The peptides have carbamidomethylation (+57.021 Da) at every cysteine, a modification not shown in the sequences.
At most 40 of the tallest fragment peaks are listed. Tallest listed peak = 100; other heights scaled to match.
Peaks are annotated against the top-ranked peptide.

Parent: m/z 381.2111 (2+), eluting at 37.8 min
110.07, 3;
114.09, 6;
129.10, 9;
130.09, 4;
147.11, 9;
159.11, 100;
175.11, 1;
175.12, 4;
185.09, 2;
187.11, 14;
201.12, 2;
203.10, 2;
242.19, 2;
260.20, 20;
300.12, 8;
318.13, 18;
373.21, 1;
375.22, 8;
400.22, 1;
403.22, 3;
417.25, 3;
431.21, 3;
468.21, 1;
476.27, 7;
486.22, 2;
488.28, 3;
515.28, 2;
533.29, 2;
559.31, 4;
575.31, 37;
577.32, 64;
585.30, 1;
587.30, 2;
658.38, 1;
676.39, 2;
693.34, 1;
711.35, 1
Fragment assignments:
y1 +R: 175.12
y5: 575.31
b2 +SV: 187.11
b6: 587.30
a2: 159.11
a6: 559.31
int(VT): 201.12
Candidates:
1) SVAVTER (55%)

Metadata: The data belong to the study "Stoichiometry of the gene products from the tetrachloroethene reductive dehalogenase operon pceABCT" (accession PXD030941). For digestion, trypsin was used. The instrument in this experiment was Orbitrap Exploris 480.